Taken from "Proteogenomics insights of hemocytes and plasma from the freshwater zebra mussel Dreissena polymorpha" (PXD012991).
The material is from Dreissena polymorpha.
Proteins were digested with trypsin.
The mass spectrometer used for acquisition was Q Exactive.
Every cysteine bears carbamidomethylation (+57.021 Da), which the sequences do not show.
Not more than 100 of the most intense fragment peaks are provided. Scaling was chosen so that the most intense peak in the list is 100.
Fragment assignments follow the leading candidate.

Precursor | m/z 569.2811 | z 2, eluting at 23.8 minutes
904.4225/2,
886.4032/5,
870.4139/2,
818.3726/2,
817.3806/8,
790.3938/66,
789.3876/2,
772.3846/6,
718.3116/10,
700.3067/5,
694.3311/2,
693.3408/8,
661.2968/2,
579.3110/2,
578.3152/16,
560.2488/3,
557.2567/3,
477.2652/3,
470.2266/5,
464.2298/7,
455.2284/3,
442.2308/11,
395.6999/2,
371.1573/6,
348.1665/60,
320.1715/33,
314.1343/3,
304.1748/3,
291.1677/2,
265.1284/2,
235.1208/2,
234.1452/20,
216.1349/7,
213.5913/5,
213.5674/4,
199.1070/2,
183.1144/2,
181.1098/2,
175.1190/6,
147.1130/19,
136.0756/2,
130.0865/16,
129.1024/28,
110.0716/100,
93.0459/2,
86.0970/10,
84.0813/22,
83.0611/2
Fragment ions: y1 +K = 147.11, y2 +S = 234.15, y5 +GVS = 477.27, y6 +T = 578.32, y7 +D = 693.34, y8 +P = 790.39, y8^2 = 395.70, y9^2 +H = 464.23, b3 +[-17.0265]-QVH = 348.17, b5 +PD = 560.25, b6 +T = 661.30, b7 +G = 718.31, b8 +V = 817.38, b9 +S = 904.42, y1-18 = 129.10, y1-17 = 130.09, y2-18 = 216.13, y8-18 = 772.38, y9-18^2 = 455.23, b7-18 = 700.31, b9-18 = 886.40, a2 = 183.11, a3 = 320.17, a8 = 789.39, int. HP = 235.12, int. PDT = 314.13, int. PDTG = 371.16, int. PDTGV = 470.23, int. PDTGVS = 557.26, imm(K-17) = 84.08, imm(H) = 110.07
Proposed peptides: {"[-17.0265]-QVHPDTGVSSK": 0.99}
Elemental formula: C48H76N14O18 | Calculated monoisotopic mass: 1136.5462 Da | Precursor error: +1.3 ppm | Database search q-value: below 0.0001 | Precursor neutral mass: 1136.548 Da | Stretches of unproven order: Q1-V2